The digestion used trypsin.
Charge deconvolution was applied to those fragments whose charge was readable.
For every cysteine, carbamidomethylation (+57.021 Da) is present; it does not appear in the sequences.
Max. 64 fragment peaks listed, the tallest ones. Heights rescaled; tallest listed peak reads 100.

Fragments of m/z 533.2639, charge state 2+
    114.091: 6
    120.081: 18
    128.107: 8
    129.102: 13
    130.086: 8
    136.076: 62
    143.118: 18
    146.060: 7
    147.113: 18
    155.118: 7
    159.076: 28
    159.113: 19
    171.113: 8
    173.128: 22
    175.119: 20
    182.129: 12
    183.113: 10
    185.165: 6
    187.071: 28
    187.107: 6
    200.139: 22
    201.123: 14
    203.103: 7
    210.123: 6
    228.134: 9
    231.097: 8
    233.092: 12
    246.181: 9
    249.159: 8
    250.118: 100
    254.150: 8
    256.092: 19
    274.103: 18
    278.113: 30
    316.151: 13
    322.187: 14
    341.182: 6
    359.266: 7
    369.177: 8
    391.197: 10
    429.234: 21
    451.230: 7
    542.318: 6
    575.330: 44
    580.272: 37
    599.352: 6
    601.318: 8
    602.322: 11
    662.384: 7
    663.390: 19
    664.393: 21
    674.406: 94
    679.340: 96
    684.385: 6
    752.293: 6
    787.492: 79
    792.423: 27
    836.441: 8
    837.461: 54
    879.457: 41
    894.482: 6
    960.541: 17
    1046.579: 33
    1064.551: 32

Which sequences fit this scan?
DASIVEEFR
ID confidence: secure

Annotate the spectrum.
679.34	y(5)
879.46	y(7)
580.27	y(4)
159.08	a(2)
187.07	b(2)
792.42	y(6)
429.23	int(SIVE)
175.12	y(1)
256.09	b(3)-H2O
120.08	immonium F
274.10	b(3)
322.19	y(2)
369.18	b(4)-H2O
451.23	y(3)

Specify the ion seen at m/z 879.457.
The annotation at m/z 879.457 is y(7), which stands for the last 7 residues (SIVEEFR), charge 1+.